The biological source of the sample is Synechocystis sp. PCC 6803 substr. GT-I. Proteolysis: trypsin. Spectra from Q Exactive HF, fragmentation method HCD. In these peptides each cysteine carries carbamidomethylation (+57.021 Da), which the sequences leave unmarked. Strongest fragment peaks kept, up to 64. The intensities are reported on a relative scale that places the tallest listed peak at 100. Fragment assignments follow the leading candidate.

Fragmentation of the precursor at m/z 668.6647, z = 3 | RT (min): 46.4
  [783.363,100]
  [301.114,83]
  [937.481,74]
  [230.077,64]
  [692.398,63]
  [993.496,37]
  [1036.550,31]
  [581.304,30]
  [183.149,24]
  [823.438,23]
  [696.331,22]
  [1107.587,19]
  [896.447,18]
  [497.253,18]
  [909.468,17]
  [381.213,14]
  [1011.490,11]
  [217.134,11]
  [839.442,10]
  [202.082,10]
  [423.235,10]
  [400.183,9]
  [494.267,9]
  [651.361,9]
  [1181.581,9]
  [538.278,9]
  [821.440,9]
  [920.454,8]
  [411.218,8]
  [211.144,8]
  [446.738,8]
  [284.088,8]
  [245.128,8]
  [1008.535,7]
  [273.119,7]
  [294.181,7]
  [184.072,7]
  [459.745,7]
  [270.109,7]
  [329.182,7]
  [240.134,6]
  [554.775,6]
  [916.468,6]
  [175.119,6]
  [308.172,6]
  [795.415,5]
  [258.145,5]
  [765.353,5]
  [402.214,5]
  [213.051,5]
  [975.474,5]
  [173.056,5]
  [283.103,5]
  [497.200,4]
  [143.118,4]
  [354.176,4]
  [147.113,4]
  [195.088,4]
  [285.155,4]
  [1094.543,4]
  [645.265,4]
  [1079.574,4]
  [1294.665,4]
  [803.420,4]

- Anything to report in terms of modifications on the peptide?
  Nope.

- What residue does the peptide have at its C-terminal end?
  It is arginine (R).

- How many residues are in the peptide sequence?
  Residue count: 19.

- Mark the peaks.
  m/z 175.119: y1
m/z 423.235: y3
m/z 581.304: y5
m/z 696.331: y6
m/z 783.363: y7
m/z 896.447: y8
m/z 993.496: y9
m/z 497.253: y9²⁺
m/z 1094.543: y10
m/z 1181.581: y11
m/z 1294.665: y12
m/z 916.468: y17²⁺
m/z 173.056: b2
m/z 270.109: b3
m/z 1011.490: b10
m/z 554.775: b11²⁺
m/z 765.353: y7-H2O
m/z 308.172: GHL internal
m/z 538.278: PFVGH internal
m/z 651.361: PFVGHL internal

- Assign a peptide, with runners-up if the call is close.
  - GDPFVGHLSTPISDSAFTR (prob. 99%)

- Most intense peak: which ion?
  m/z 783.363 is due to y7, that is, the last 7 residues (SDSAFTR), charge 1+.

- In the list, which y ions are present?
  y1, y3, y5, y6, y7, y8, y9, y10, y11, y12 and y17.

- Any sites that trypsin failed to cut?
  Missed cleavages: none.